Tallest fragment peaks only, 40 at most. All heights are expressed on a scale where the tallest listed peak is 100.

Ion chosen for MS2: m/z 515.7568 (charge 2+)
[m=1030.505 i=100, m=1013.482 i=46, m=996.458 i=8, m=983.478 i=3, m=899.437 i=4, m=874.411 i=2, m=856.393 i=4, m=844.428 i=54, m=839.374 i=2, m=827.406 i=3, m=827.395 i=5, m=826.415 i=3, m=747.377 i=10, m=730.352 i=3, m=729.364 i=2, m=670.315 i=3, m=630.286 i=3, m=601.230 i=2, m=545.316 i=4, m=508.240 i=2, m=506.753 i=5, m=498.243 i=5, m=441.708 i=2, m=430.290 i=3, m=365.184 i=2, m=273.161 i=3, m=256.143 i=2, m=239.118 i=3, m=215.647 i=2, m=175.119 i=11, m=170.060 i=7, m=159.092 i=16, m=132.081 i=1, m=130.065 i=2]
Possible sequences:
- WPSDDVRR | confident, 99%
Modified residues: none | Molecular formula: C44H67N15O14 | Calculated mass: 1029.4992 Da | Precursor error: -0.1 ppm | Share of listed intensity explained: 71% | Bonds covered: 5 of 7 | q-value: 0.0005 | Observed mass: 1029.499 Da | Order not fixed by the main ion series: S3-D4, V6-R7
Explained peaks:
| m/z | ion |
|---|---|
| 159.092 | immonium W |
| 175.119 | y1 |
| 256.143 | a2 |
| 273.161 | y4++ |
| 365.184 | y6-H2O++ |
| 430.290 | y3 |
| 506.753 | p-H2O++ |
| 545.316 | y4 |
| 601.230 | b5 |
| 670.315 | internal PSDDVR |
| 729.364 | y6-H2O |
| 730.352 | y6-NH3 |
| 747.377 | y6 |
| 826.415 | y7-H2O |
| 827.406 | y7-NH3 |
| 839.374 | b7-NH3 |
| 844.428 | y7 |
| 856.393 | b7 |
| 1030.505 | p |

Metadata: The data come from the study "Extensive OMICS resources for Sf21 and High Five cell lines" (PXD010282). Organisms in this study: Spodoptera frugiperda and Trichoplusia ni. Conditions of this sample: strain: High Five; material: cells; extract: tryptic peptides, high pH reversed-phase prefractionated; method: MaxQuant Andromeda peak list, HCD FTMS. The proteins underwent trypsin digestion. Processing: isotope clusters collapsed and converted to charge 1; other peaks left as measured.